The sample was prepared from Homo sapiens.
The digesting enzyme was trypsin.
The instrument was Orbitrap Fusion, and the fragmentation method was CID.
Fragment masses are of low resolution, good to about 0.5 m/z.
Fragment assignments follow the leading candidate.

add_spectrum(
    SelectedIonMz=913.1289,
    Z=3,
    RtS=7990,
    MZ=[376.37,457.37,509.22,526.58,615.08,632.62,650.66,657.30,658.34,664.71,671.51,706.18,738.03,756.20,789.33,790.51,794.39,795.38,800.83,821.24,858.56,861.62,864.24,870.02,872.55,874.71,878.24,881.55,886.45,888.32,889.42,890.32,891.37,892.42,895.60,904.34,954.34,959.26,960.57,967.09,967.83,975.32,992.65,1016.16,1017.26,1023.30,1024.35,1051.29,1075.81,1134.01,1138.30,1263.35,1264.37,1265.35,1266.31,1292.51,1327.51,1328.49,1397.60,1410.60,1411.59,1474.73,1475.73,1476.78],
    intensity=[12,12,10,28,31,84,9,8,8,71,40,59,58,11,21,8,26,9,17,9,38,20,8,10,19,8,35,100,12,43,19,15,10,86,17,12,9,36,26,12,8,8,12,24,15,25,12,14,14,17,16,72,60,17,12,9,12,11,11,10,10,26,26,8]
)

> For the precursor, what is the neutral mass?
Computed: 2736.365 Da. Method: (m/z − 1.00728) × 3.

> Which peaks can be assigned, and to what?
[(892.42, "b15++"), (632.62, "y9++"), (1263.35, "y9"), (664.71, "b11++"), (1264.37, "y9 13C"), (706.18, "y10++"), (738.03, "b12++"), (888.32, "b6"), (959.26, "b7"), (615.08, "b10++"), (1474.73, "b12"), (794.39, "y5"), (1475.73, "b12 13C"), (789.33, "b5"), (861.62, "y13++"), (889.42, "b6 13C"), (1051.29, "y7"), (376.37, "y1"), (1327.51, "b11"), (1328.49, "b11 13C"), (1411.59, "y10 13C"), (1410.60, "y10"), (954.34, "y6"), (795.38, "y5 13C"), (790.51, "b5 13C"), (975.32, "y16++")]

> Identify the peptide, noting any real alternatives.
[TMT6plex]-TQC[Carbamidomethyl]AVVAGPDVFPDPC[Carbamidomethyl]PGTYK[TMT6plex]
P(correct): 99%
Not ruled out: -

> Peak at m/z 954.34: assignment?
m/z 954.34 is labelled y6, which refers to the last 6 residues (CPGTYK), charge 1+.